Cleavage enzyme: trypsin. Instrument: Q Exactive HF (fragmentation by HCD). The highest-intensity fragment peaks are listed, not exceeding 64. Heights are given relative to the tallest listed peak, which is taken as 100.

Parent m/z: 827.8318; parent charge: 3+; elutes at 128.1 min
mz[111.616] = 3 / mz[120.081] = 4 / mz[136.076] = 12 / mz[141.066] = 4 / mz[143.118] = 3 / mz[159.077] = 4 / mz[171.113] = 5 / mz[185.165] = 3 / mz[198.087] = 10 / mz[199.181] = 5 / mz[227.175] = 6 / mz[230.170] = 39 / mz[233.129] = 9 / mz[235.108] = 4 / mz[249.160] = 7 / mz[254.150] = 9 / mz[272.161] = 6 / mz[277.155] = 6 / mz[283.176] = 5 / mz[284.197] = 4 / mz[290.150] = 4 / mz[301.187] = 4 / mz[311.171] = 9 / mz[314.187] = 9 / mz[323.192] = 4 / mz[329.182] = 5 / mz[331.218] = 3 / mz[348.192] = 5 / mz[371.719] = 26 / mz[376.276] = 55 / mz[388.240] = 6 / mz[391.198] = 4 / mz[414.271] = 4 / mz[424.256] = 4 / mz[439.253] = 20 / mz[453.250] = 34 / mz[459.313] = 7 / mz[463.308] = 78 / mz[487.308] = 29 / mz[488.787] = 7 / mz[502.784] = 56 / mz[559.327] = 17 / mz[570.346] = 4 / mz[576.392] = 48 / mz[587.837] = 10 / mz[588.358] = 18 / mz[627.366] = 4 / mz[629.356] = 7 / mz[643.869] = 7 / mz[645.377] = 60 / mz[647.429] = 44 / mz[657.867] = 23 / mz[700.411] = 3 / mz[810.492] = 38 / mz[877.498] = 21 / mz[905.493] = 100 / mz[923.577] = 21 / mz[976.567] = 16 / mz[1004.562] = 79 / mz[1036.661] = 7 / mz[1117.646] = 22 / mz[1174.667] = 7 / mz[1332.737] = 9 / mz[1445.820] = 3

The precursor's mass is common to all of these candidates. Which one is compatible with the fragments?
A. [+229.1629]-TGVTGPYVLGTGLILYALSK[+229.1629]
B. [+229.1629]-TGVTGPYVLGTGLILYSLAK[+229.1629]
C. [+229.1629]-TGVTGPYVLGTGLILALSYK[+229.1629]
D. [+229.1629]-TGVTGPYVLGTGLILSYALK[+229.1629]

A, that is, [+229.1629]-TGVTGPYVLGTGLILYALSK[+229.1629]. Compare the matched b and y ions: 18 for A, 16 for B, 15 for C and 15 for D.

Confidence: secure, 99%
Peak labels: 905.493 [b7], 1004.562 [b8], 463.308 [y2], 645.377 [b5], 376.276 [y1], 576.392 [y3], 647.429 [y4], 230.170 [tag ion], 810.492 [y5], 487.308 [b3], 1117.646 [b9], 923.577 [y6], 877.498 [a7], 588.358 [b4], 976.567 [a8], 136.076 [immonium Y], 1332.737 [b12], 254.150 [internal-LGT-H2O], 1036.661 [y7], 1174.667 [b10], 459.313 [a3], 249.160 [internal-LY-CO], 388.240 [b2], 227.175 [internal-LI], 277.155 [internal-LY], 272.161 [internal-LGT], 199.181 [internal-LI-CO], 171.113 [internal-LG], 329.182 [internal-LGTG], 348.192 [internal-LYA], 141.066 [internal-TG-H2O], 627.366 [b5-H2O], 570.346 [b4-H2O], 159.077 [internal-TG], 284.197 [internal-GLI], 235.108 [internal-YA], 331.218 [b1], 1445.820 [b13], 143.118 [internal-LG-CO]